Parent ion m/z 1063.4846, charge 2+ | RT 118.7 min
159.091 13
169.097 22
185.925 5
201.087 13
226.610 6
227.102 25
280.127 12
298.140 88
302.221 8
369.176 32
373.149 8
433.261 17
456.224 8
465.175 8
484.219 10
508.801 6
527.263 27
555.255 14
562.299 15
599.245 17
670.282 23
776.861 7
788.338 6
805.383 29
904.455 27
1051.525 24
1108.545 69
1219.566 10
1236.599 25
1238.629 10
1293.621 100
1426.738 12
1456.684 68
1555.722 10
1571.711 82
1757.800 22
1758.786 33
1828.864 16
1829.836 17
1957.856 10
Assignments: 159.09 is Imm-W; 169.10 is b2; 201.09 is int EA; 227.10 is int PE; 280.13 is b3-H2O; 298.14 is b3; 302.22 is y2; 369.18 is b4; 373.15 is int AWD; 433.26 is y3; 465.18 is int WDY; 484.22 is int PEAW; 527.26 is a5; 555.26 is b5; 562.30 is y4; 599.25 is int PEAWD; 670.28 is b6; 805.38 is y6; 904.46 is y7; 1051.53 is y8; 1108.55 is y9; 1219.57 is y10-NH3; 1236.60 is y10; 1293.62 is y11; 1456.68 is y12; 1571.71 is y13; 1757.80 is y14; 1957.86 is y16
Putative peptide: APEAWDYGQGFVNEEMIR[Methyl], 0.85
Modifications: methylation on R18 | Formula: C95H136N24O30S | Theoretical neutral mass: 2124.9575 Da | Mass error: -1.3 ppm | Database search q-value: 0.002 | Protein's organism: Homo sapiens | Precursor neutral mass: 2124.955 Da

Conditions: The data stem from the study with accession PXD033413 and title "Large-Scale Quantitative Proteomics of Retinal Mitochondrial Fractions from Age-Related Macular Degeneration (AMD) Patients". Material from Homo sapiens was analysed. Sample details: material: retinal pigment epithelium, organelle-enriched fraction; clinical group: early AMD (Minnesota Grading System stage 2). For digestion, trypsin was used. The peptides were measured on Orbitrap Fusion Lumos.